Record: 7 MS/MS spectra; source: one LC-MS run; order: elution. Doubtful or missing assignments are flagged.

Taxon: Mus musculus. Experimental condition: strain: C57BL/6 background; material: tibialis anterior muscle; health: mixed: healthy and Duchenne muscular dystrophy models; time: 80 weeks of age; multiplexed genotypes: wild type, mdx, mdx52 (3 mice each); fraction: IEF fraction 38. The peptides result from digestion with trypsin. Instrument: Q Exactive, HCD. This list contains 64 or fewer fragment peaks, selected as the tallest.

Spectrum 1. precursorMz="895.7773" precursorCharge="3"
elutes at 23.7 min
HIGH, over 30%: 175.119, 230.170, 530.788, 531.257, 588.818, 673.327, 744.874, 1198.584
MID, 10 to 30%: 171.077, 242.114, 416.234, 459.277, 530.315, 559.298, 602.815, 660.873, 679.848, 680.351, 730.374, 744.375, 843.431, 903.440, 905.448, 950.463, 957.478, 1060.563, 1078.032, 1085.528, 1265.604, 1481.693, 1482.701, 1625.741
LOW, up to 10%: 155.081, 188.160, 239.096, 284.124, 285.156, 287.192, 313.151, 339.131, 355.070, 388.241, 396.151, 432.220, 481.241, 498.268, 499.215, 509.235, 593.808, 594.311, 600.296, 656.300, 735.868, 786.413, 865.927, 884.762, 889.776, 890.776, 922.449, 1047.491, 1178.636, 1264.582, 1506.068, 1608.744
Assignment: [TMT6plex]-GEDGK[TMT6plex]DGSPGEP[Oxidation]GANGLP[Oxidation]GAAGER - 0.75
Ions assigned:
mz,ion
155.081,int. PG
171.077,int. P[Oxidation]G
175.119,y1
230.170,tag ion
242.114,int. GSP
284.124,int. PGE
285.156,int. NGL
287.192,b1
313.151,int. P[Oxidation]GAA
388.241,a2
416.234,b2
432.220,y4
499.215,int. P[Oxidation]GAAGE
530.315,int. DGK[TMT6plex]
530.788,b6++
531.257,b3
559.298,b7++
593.808,b8-H2O++
594.311,b8-H2O++ 13C
602.815,b8++
656.300,y7-NH3
673.327,y7
679.848,b10++
680.351,b10++ 13C
735.868,b11-NH3++
744.375,b11++
744.874,b11++ 13C
786.413,y8
843.431,y9
889.776,parent-H2O+++
950.463,b16++
957.478,y10
1060.563,b6
1078.032,y21++
1085.528,y12
1198.584,y13
1481.693,y16
1482.701,y16 13C
1608.744,y18-NH3
1625.741,y18

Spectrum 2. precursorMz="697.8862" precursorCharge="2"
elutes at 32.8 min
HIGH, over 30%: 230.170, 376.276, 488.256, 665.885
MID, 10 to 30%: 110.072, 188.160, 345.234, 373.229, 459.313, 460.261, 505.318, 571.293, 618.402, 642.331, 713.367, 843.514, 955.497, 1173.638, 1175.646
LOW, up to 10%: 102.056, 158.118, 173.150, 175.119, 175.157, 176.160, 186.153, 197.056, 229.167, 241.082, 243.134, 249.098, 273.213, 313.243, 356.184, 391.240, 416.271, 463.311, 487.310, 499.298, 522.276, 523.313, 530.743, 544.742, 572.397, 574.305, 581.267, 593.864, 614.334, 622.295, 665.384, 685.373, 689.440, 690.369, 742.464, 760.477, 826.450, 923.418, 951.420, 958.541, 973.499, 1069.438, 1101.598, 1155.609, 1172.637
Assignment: [TMT6plex]-E[Methyl]DM[Oxidation]AALEK[TMT6plex] - 0.90
Ions assigned:
mz,ion
102.056,E immonium
230.170,tag ion
345.234,a1
373.229,b1
376.276,y1
460.261,a2
487.310,y2-H2O
488.256,b2
505.318,y2
571.293,b3-CH4SO
618.402,y3
642.331,b4-CH4SO
665.885,parent-CH4SO++
689.440,y4
713.367,b5-CH4SO
742.464,y5-H2O
760.477,y5
826.450,b6-CH4SO
843.514,y6-CH4SO
955.497,b7-CH4SO
958.541,y7-CH4SO

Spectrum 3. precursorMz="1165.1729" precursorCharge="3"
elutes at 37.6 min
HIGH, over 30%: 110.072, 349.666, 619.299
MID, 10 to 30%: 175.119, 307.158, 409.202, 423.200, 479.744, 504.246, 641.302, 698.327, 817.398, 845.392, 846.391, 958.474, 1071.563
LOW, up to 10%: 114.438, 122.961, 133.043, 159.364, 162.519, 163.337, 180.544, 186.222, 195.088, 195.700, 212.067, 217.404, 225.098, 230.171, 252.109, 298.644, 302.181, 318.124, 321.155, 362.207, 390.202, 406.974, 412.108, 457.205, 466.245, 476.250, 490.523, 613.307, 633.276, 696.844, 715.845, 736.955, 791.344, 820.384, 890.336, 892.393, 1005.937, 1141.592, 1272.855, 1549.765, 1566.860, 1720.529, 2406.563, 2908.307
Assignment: [TMT6plex]-C[Carbamidomethyl]NHGFILSHNNDC[Carbamidomethyl]IDVDEC[Carbamidomethyl]ATGN[Deamidated]GNLC[Carbamidomethyl]R via the M+1 peak - 0.90
Ions assigned:
mz,ion
110.072,H immonium
133.043,C(cam) immonium
175.119,y1
195.088,int. HG
225.098,int. SH
230.171,tag ion
252.109,int. NH
318.124,y2-NH3
321.155,b3++
349.666,b4++
362.207,a1
390.202,b1
423.200,b5++
476.250,a2
479.744,b6++
504.246,b2
613.307,a3
619.299,y5
641.302,b3
696.844,b10-NH3++
698.327,b4
791.344,y7
817.398,a5
845.392,b5
846.391,b5 13C
892.393,y8
958.474,b6
1071.563,b7

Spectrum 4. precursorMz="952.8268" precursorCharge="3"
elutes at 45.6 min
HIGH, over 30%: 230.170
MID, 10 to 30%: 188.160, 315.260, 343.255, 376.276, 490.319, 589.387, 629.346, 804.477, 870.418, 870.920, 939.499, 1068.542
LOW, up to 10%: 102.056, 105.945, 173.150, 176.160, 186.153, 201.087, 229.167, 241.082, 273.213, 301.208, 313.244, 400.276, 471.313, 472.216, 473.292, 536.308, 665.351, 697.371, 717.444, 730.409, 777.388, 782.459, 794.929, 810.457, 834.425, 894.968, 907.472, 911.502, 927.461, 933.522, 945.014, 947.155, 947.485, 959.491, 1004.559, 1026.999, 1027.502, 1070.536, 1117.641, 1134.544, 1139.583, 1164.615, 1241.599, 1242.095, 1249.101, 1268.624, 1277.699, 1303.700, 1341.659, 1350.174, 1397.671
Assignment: [TMT6plex]-AQHELEEAEERADIAESQVNK[TMT6plex] via the M+2 peak - 0.98
Ions assigned:
mz,ion
102.056,E immonium
230.170,tag ion
273.213,a1
301.208,b1
376.276,y1
472.216,int. ERAD
473.292,y2-NH3
490.319,y2
589.387,y3
717.444,y4
730.409,y11++
794.929,y12++
804.477,y5
894.968,y14++
933.522,y6
959.491,y15++
1004.559,y7
1117.641,y8
1268.624,y20-H2O++
1303.700,y10

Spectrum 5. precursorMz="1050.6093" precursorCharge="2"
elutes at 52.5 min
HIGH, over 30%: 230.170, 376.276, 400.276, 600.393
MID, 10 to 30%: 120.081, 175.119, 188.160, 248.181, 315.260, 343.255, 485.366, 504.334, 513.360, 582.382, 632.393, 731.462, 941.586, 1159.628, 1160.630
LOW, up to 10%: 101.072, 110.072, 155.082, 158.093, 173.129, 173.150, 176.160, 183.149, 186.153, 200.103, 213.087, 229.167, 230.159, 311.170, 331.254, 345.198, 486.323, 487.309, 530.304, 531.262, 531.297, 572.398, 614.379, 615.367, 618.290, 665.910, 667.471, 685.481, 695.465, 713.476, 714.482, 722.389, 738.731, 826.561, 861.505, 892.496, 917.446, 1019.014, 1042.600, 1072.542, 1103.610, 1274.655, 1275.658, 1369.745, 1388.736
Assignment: [TMT6plex]-LGISILN[Deamidated]GGNAEVQQK[TMT6plex] - 0.99
Ions assigned:
mz,ion
101.072,Q immonium
230.170,tag ion
315.260,a1
343.255,b1
376.276,y1
400.276,b2
485.366,a3
486.323,y2-H2O
487.309,y2-NH3
504.334,y2
513.360,b3
572.398,a4
582.382,b4-H2O
600.393,b4
614.379,y3-H2O
615.367,y3-NH3
632.393,y3
685.481,a5
695.465,b5-H2O
713.476,b5
731.462,y4
826.561,b6
941.586,b7
1159.628,y9
1160.630,y9 13C
1274.655,y10
1369.745,b12

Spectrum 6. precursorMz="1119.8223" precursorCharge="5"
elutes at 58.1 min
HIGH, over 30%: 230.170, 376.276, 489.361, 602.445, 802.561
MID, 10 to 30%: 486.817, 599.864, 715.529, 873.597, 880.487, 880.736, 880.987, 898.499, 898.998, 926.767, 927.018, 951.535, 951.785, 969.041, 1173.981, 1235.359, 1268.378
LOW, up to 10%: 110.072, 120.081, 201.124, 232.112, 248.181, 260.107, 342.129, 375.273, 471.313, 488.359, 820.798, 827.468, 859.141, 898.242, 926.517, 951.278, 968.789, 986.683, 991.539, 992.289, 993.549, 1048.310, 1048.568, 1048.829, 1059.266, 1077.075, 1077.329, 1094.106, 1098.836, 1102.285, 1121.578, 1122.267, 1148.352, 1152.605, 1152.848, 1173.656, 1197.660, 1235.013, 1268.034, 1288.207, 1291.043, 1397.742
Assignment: [TMT6plex]-AGISGK[TMT6plex]PEPTIEWYK[TMT6plex]DDK[TMT6plex]ELQTN[Deamidated]ALVC[Carbamidomethyl]VENSTDLASILIK[TMT6plex] via the M+2 peak - 0.40 / [TMT6plex]-AGISGK[TMT6plex]PEPTIEWYK[TMT6plex]DDK[TMT6plex]ELQTNALVC[Carbamidomethyl]VEN[Deamidated]STDLASILIK[TMT6plex] via the M+2 peak - 0.35 / [TMT6plex]-AGISGK[TMT6plex]PEPTIEWYK[TMT6plex]DDK[TMT6plex]ELQ[Deamidated]TNALVC[Carbamidomethyl]VENSTDLASILIK[TMT6plex] via the M+2 peak - 0.10 / [TMT6plex]-AGISGK[TMT6plex]PEPTIEWYK[TMT6plex]DDK[TMT6plex]ELQTNALVC[Carbamidomethyl]VENSTDLASILIK[TMT6plex] via the M+3 peak - 0.05
Deamidation and a 13C precursor both add about 1 Da.
Ions assigned under the best match:
mz,ion
201.124,int. IS
230.170,tag ion
232.112,int. VC[Carbamidomethyl]-CO
260.107,int. VC[Carbamidomethyl]
376.276,y1
471.313,b3
486.817,b6++
489.361,y2
599.864,b8++
602.445,y3
715.529,y4
802.561,y5
820.798,b16+++
859.141,b17+++
873.597,y6
986.683,y7
1173.656,b23+++
1173.981,b23+++ 13C
1235.013,b25+++
1268.034,b26+++
1268.378,b26+++ 13C
1288.207,b17++

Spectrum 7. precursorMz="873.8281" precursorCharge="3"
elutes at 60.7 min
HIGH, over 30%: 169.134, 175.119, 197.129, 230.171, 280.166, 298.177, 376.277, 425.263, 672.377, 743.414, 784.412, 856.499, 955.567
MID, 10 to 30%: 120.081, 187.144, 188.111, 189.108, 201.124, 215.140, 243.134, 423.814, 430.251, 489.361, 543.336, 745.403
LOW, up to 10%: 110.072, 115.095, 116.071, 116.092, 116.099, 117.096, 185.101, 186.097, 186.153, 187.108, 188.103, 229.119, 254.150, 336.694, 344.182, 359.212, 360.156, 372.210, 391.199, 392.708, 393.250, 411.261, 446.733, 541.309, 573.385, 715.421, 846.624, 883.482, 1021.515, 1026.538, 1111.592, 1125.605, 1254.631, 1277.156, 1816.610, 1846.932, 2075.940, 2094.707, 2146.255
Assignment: [TMT6plex]-EALEALVPVTIEVE[Methyl]VPFDLHR - 0.85
Ions assigned:
mz,ion
110.072,H immonium
120.081,F immonium
169.134,int. VP-CO
175.119,y1
187.144,int. TI-CO
197.129,int. VP
201.124,int. VT
215.140,int. TI
229.119,int. EV
230.171,tag ion
243.134,int. LE
280.166,int. PVT-H2O
298.177,int. PVT
344.182,y5++
359.212,b1
360.156,int. PFD
392.708,y6++
411.261,int. PVTI
425.263,y3
430.251,b2
543.336,b3
672.377,b4
715.421,a5
743.414,b5
784.412,y6
856.499,b6
883.482,y7
955.567,b7
1026.538,y8
1125.605,y9